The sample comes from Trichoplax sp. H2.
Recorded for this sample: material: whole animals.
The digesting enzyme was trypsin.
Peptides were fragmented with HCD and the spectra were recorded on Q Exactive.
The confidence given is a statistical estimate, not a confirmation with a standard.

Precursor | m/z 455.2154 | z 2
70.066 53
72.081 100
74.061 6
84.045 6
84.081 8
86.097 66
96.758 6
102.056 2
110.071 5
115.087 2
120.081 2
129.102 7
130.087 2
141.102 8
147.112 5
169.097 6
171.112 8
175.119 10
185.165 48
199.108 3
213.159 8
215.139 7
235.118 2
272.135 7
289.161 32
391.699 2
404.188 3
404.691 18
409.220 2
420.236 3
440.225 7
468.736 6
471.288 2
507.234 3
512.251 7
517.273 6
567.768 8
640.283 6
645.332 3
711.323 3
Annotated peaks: imm(P) at 70.066 | a1 at 74.061 | imm(F) at 120.081 | a2 at 171.112 | y1 at 175.119 | b2 at 199.108 | y7^2 at 404.691 | y3 at 409.220 | y5 at 640.283 | y6 at 711.323
Candidate: TPAAC(cam)FSR (almost certain, 99%)
Monoisotopic mass: 908.4174 Da | Precursor error: -1.3 ppm | Explained intensity: 23% | Backbone bonds with an ion: 5 of 7 | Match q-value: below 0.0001 | Protein match: Glucosidase 2 subunit beta (TRIADDRAFT_64136, B3S3S3) | Precursor neutral mass: 908.416 Da | Order taken from the database: A4-C5, F6-S7